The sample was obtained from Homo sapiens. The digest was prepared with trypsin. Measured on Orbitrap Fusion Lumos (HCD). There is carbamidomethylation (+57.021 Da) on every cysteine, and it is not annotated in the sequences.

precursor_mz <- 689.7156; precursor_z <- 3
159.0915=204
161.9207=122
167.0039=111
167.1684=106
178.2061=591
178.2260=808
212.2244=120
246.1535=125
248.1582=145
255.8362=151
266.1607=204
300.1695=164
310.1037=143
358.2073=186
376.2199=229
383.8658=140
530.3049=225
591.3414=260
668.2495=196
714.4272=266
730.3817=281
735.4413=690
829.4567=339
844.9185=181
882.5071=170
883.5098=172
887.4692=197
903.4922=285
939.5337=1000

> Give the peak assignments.
248.1582 [y_2], 376.2199 [y_3], 735.4413 [y_6], 882.5071 [y_7], 939.5337 [y_8], 591.3414 [y_9^2], 300.1695 [b_5^2], 730.3817 [b_6], 829.4567 [b_7], 358.2073 [y_3-H2O], 883.5098 [y_7+i]

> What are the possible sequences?
KLIDEMVGK[GG]GFFLVQTK
Match confidence: very high, 99%
Other candidates: none